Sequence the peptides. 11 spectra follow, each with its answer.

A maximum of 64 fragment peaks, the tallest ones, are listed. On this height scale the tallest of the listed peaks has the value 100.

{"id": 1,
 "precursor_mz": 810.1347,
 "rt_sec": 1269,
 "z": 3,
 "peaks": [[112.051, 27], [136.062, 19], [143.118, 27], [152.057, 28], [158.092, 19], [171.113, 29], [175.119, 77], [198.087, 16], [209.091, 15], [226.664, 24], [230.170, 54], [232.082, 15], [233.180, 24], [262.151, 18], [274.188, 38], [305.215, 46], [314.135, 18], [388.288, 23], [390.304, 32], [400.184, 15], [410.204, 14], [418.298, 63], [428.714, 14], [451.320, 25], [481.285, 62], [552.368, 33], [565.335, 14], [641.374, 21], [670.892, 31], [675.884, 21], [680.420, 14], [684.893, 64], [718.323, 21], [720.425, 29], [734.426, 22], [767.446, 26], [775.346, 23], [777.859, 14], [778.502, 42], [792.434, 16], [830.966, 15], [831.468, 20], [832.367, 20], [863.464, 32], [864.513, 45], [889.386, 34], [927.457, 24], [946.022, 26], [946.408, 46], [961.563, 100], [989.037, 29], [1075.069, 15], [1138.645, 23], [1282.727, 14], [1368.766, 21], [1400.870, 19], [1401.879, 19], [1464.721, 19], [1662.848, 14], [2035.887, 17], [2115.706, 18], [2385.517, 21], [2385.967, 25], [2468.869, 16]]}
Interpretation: (tmtpro)-SNTK(tmtpro)QNSVPPSQTK(tmtpro)
ID confidence: firm
Other possibilities: none
Elemental formula: C86[13C]21H181N23[15N]6O33 | Measured neutral mass: 2427.382 Da
Fragment ions: 305.215 -> tag ion; 410.204 -> int(PPSQ); 451.320 -> y(1); 481.285 -> y(6) 2+; 552.368 -> y(2); 565.335 -> y(8)-H2O 2+; 641.374 -> b(6) 2+; 675.884 -> b(7)-H2O 2+; 680.420 -> y(3); 684.893 -> b(7) 2+; 734.426 -> b(8) 2+; 767.446 -> y(4); 831.468 -> b(10) 2+; 864.513 -> y(5); 961.563 -> y(6); 1368.766 -> b(7)

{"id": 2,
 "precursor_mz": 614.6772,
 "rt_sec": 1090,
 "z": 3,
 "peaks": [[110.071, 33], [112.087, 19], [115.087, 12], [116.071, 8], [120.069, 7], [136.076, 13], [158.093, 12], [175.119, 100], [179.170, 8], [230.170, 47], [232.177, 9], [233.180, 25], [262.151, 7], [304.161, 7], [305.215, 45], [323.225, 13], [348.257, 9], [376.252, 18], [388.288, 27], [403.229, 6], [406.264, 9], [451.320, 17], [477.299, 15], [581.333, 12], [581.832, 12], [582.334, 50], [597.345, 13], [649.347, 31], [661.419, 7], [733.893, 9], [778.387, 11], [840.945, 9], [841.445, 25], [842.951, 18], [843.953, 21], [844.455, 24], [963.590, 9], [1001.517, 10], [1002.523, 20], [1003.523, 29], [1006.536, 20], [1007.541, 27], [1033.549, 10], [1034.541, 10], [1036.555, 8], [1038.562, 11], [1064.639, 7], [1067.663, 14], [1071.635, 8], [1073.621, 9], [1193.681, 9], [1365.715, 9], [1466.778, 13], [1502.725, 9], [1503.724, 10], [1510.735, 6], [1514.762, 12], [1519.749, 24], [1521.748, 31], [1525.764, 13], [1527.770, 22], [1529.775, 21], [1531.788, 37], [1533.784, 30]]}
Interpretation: (tmtpro)-ATGDETGAK(tmtpro)VER
ID confidence: firm
Other possibilities: none
Elemental formula: C65[13C]14H134N18[15N]4O27 | Measured neutral mass: 1841.010 Da
Fragment ions: 112.087 -> imm R-NH3; 158.093 -> y(1)-NH3; 175.119 -> y(1); 304.161 -> y(2); 305.215 -> tag ion; 348.257 -> a(1); 376.252 -> b(1); 403.229 -> y(3); 477.299 -> b(2); 597.345 -> y(8) 2+; 649.347 -> b(4); 661.419 -> int(K(tmtpro)VE); 733.893 -> y(11) 2+; 778.387 -> b(5); 963.590 -> y(6); 1064.639 -> y(7); 1193.681 -> y(8); 1466.778 -> y(11)

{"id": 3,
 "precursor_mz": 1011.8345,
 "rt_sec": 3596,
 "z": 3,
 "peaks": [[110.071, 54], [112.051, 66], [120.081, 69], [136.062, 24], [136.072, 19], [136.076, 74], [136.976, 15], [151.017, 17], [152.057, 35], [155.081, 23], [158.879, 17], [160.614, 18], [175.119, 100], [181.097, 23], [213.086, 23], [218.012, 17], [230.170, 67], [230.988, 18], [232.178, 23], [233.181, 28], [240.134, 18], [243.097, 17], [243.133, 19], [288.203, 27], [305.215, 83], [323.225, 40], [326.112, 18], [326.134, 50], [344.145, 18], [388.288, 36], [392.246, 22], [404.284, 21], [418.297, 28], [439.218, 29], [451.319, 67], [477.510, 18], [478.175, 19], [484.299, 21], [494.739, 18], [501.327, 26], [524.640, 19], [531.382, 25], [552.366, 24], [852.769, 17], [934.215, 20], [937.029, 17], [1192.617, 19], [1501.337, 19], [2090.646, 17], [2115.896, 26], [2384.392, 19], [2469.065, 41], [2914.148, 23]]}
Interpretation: (ac)-AETLEFNDVYQEVK(tmtpro)GSM(ox)NDGRLR
ID confidence: good
Other possibilities: none
Elemental formula: C123[13C]7H206N34[15N]2O45S | Measured neutral mass: 3032.482 Da
Fragment ions: 120.081 -> imm F; 136.076 -> imm Y; 175.119 -> y(1); 243.097 -> b(2); 288.203 -> y(2); 305.215 -> tag ion; 326.134 -> b(3)-H2O; 344.145 -> b(3); 439.218 -> y(7) 2+; 484.299 -> y(4)-NH3; 501.327 -> y(4)

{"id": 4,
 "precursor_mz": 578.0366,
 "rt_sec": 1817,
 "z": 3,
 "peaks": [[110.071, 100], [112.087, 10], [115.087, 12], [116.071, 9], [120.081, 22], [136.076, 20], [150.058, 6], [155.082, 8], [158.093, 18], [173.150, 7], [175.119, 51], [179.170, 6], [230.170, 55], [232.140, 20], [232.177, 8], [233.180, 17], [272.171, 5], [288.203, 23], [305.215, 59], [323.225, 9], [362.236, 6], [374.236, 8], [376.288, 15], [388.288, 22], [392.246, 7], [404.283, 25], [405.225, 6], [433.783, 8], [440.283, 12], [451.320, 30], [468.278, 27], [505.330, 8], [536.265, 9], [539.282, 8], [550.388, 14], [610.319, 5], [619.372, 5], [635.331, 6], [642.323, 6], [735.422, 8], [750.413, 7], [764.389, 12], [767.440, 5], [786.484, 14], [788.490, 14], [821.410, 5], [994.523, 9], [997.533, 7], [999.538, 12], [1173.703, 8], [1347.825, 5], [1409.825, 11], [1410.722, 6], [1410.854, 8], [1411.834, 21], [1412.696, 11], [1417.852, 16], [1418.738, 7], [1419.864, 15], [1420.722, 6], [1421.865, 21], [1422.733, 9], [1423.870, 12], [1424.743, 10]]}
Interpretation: (tmtpro)-VTGGMK(tmtpro)VK(tmtpro)
ID confidence: good
Other possibilities: none
Elemental formula: C59[13C]21H141N13[15N]6O19S | Measured neutral mass: 1731.088 Da
Fragment ions: 305.215 -> tag ion; 376.288 -> a(1); 404.283 -> b(1); 451.320 -> y(1); 505.330 -> b(2); 550.388 -> y(2); 619.372 -> b(4); 750.413 -> b(5)

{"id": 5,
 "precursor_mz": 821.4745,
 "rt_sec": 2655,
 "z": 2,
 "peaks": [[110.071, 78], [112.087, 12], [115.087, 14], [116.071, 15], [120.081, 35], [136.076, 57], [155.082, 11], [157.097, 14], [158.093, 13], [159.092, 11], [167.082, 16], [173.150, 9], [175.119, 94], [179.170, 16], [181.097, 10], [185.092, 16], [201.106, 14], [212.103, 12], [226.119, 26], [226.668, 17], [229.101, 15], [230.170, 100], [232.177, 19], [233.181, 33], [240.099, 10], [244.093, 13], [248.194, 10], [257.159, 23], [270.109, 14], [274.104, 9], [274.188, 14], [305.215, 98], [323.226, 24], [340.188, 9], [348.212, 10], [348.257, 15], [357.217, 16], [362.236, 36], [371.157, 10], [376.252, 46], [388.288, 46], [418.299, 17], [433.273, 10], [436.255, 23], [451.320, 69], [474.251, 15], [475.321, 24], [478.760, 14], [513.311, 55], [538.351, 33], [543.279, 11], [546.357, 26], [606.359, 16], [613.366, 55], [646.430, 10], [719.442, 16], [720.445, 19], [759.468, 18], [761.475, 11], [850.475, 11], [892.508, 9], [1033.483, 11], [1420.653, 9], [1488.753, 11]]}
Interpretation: (tmtpro)-GLAVNMVDSK(tmtpro)
ID confidence: good
Other possibilities: none
Elemental formula: C59[13C]14H126N14[15N]4O21S | Measured neutral mass: 1640.934 Da
Fragment ions: 305.215 -> tag ion; 362.236 -> b(1); 451.320 -> y(1); 475.321 -> b(2); 538.351 -> y(2); 546.357 -> b(3); 759.468 -> b(5)

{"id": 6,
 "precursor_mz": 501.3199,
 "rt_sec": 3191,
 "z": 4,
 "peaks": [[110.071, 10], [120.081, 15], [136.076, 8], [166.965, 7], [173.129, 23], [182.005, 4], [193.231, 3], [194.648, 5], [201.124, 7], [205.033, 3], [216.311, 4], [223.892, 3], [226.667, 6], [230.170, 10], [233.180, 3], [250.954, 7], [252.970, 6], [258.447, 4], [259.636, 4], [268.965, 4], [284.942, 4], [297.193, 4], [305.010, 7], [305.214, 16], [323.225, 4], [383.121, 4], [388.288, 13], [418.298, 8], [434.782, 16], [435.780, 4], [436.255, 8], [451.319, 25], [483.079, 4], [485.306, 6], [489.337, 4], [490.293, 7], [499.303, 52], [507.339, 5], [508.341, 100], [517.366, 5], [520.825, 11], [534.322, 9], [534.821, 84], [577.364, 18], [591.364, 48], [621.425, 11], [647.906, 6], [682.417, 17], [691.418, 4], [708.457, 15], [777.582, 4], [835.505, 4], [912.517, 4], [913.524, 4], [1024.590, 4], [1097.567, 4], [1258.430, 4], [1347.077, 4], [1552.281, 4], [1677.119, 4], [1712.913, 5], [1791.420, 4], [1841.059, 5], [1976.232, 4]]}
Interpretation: (tmtpro)-MK(tmtpro)EALLSIGK(tmtpro)
ID confidence: firm
Other possibilities: none
Elemental formula: C72[13C]21H163N15[15N]6O23S | Measured neutral mass: 2001.250 Da
Fragment ions: 173.129 -> int(LS-CO); 201.124 -> int(LS); 305.214 -> tag ion; 434.782 -> b(2) 2+; 436.255 -> b(1); 451.319 -> y(1); 490.293 -> b(3)-H2O 2+; 499.303 -> b(3) 2+; 508.341 -> y(2); 534.821 -> b(4) 2+; 591.364 -> b(5) 2+; 621.425 -> y(3); 647.906 -> b(6) 2+; 682.417 -> b(7)-H2O 2+; 691.418 -> b(7) 2+; 708.457 -> y(4)

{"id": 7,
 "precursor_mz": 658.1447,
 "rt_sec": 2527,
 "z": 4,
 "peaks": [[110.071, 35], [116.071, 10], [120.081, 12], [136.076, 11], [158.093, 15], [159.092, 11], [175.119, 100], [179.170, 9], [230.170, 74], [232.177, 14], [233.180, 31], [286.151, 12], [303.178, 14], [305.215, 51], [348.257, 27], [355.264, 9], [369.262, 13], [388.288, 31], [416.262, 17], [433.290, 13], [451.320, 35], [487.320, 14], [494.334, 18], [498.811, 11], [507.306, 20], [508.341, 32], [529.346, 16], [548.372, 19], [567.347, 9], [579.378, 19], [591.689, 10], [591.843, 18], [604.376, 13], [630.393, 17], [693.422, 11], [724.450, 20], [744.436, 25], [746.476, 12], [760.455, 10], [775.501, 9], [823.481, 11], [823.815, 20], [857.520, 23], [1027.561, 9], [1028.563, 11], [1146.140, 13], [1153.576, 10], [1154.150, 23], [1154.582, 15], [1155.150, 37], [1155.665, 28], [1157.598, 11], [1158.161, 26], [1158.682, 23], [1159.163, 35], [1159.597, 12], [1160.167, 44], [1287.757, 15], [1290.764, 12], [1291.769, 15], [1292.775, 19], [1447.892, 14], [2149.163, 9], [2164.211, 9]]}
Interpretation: (tmtpro)-K(tmtpro)QMADTGK(tmtpro)LNTLLQR
ID confidence: firm
Other possibilities: none
Elemental formula: C96[13C]21H204N26[15N]6O32S | Measured neutral mass: 2628.550 Da
Fragment ions: 158.093 -> y(1)-NH3; 175.119 -> y(1); 286.151 -> y(2)-NH3; 303.178 -> y(2); 305.215 -> tag ion; 369.262 -> b(1) 2+; 416.262 -> y(3); 433.290 -> b(2) 2+; 498.811 -> b(3) 2+; 529.346 -> y(4); 591.689 -> b(8) 3+; 591.843 -> b(5) 2+; 630.393 -> y(5); 724.450 -> y(10) 2+; 744.436 -> y(6); 857.520 -> y(7); 1447.892 -> y(10)

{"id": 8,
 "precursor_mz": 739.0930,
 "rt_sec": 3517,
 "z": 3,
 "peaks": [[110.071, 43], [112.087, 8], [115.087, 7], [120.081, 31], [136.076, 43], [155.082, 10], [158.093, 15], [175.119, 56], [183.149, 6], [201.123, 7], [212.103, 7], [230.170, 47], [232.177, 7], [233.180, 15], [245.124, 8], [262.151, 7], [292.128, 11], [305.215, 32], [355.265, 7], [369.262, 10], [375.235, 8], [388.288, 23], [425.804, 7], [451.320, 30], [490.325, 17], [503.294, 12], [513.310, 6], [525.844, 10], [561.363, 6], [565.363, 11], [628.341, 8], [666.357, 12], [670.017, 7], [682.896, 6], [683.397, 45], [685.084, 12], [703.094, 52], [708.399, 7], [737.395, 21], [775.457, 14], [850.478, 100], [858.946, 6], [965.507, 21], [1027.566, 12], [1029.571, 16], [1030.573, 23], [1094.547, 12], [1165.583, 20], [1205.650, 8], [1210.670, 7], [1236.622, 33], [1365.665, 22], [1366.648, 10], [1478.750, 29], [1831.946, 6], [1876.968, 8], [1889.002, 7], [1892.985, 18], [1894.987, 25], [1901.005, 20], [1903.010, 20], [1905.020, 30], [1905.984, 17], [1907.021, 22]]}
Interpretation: (tmtpro)-K(tmtpro)LEAAEDIAYQLSR
ID confidence: firm
Other possibilities: none
Elemental formula: C86[13C]14H165N21[15N]4O30 | Measured neutral mass: 2214.257 Da
Fragment ions: 112.087 -> imm R-NH3; 136.076 -> imm Y; 158.093 -> y(1)-NH3; 175.119 -> y(1); 201.123 -> int(LS); 245.124 -> y(2)-NH3; 262.151 -> y(2); 292.128 -> int(YQ); 305.215 -> tag ion; 369.262 -> b(1) 2+; 375.235 -> y(3); 425.804 -> b(2) 2+; 490.325 -> b(3) 2+; 503.294 -> y(4); 525.844 -> b(4) 2+; 561.363 -> b(5) 2+; 666.357 -> y(5); 683.397 -> b(7) 2+; 737.395 -> y(6); 775.457 -> b(9) 2+; 850.478 -> y(7); 965.507 -> y(8); 1094.547 -> y(9); 1165.583 -> y(10); 1236.622 -> y(11); 1365.665 -> y(12); 1478.750 -> y(13)

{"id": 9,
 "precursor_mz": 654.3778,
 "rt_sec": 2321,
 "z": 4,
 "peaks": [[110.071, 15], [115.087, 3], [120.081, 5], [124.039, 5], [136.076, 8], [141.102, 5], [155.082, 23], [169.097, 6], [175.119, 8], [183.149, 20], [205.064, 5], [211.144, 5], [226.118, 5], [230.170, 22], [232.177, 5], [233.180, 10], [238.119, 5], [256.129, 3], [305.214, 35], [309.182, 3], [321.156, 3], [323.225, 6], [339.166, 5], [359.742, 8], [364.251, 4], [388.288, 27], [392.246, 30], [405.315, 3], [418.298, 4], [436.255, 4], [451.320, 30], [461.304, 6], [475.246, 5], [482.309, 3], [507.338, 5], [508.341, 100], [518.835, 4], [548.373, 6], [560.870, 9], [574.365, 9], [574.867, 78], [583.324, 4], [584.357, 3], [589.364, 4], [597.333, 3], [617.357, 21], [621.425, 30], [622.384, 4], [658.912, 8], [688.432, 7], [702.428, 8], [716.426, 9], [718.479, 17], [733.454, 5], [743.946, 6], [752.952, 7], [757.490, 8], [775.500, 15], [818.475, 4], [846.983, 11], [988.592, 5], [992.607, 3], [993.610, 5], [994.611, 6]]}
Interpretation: (tmtpro)-SPQVK(tmtpro)PASTMGM(ox)GPLGK(tmtpro)
ID confidence: good
Other possibilities: (tmtpro)-SPQVK(tmtpro)PASTM(ox)GMGPLGK(tmtpro) - speculative
Elemental formula: C96[13C]21H199N23[15N]6O32S2 | Measured neutral mass: 2613.482 Da
Fragment ions (top candidate): 141.102 -> int(PA-CO); 155.082 -> int(GP); 169.097 -> int(PA); 183.149 -> int(PL-CO); 205.064 -> int(GM(ox)); 211.144 -> int(PL); 226.118 -> int(PQ); 238.119 -> int(PAS-H2O); 256.129 -> int(PAS); 305.214 -> tag ion; 359.742 -> y(4) 2+; 364.251 -> a(1); 392.246 -> b(1); 451.320 -> y(1); 461.304 -> a(2); 508.341 -> y(2); 574.867 -> b(5) 2+; 589.364 -> a(3); 617.357 -> b(3); 621.425 -> y(3); 658.912 -> b(7) 2+; 688.432 -> a(4); 702.428 -> b(8) 2+; 716.426 -> b(4); 718.479 -> y(4); 743.946 -> b(9)-H2O 2+; 752.952 -> b(9) 2+; 757.490 -> int(PQVK(tmtpro)); 775.500 -> y(5); 818.475 -> b(10) 2+; 846.983 -> b(11) 2+

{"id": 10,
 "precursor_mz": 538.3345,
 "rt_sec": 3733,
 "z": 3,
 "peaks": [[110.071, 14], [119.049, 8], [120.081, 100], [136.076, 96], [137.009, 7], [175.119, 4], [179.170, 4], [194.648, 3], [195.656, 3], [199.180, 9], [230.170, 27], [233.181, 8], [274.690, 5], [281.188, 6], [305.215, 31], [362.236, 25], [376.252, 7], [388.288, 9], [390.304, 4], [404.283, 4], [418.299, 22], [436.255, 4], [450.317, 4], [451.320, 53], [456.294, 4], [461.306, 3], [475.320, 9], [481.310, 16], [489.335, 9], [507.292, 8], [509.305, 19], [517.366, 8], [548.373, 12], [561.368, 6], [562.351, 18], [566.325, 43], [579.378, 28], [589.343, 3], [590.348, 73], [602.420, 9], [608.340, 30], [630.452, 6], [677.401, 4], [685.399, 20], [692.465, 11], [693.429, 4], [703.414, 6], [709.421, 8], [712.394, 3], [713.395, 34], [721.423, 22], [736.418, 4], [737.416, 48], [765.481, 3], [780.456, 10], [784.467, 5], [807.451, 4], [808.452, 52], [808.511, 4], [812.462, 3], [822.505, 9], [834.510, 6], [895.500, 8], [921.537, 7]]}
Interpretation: (tmtpro)-GLDFALLQK(tmtpro)
ID confidence: firm
Other possibilities: none
Elemental formula: C63[13C]14H127N13[15N]4O19 | Measured neutral mass: 1611.982 Da
Fragment ions: 120.081 -> imm F; 305.215 -> tag ion; 362.236 -> b(1); 451.320 -> y(1); 475.320 -> b(2); 561.368 -> y(2)-H2O; 562.351 -> a(3); 579.378 -> y(2); 590.348 -> b(3); 692.465 -> y(3); 709.421 -> a(4); 737.416 -> b(4); 780.456 -> a(5); 808.452 -> b(5); 921.537 -> b(6)

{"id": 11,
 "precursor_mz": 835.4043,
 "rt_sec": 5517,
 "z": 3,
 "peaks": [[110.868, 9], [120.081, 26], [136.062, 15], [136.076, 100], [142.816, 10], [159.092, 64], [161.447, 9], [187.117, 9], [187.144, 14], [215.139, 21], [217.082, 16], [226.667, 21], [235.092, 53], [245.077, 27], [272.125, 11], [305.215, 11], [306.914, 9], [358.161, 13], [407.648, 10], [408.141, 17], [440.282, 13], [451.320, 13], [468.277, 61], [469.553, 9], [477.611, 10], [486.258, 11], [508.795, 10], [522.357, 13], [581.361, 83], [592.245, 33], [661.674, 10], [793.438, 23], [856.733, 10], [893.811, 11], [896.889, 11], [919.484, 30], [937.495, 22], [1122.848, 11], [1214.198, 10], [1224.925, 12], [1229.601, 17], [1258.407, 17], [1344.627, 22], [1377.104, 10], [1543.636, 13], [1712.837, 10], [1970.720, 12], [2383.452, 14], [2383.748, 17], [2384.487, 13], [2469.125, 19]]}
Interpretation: (tmtpro)-YLPDGSYEDWGVDELIITD
ID confidence: good
Other possibilities: none
Elemental formula: C108[13C]7H167N21[15N]2O39 | Measured neutral mass: 2503.191 Da
Fragment ions: 136.076 -> imm Y; 159.092 -> imm W; 187.144 -> int(IT-CO); 215.139 -> int(IT); 217.082 -> y(2)-H2O; 235.092 -> y(2); 245.077 -> int(ED); 272.125 -> int(GVD); 305.215 -> tag ion; 358.161 -> int(DEL); 408.141 -> int(YED); 440.282 -> a(1); 468.277 -> b(1); 581.361 -> b(2); 793.438 -> b(4); 919.484 -> b(6)-H2O; 937.495 -> b(6); 1229.601 -> b(8); 1344.627 -> b(9)

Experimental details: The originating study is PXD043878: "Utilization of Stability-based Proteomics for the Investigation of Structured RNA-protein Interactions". This one is from Homo sapiens. Proteins were cut into peptides with trypsin. Acquired on Orbitrap Exploris 480 with HCD.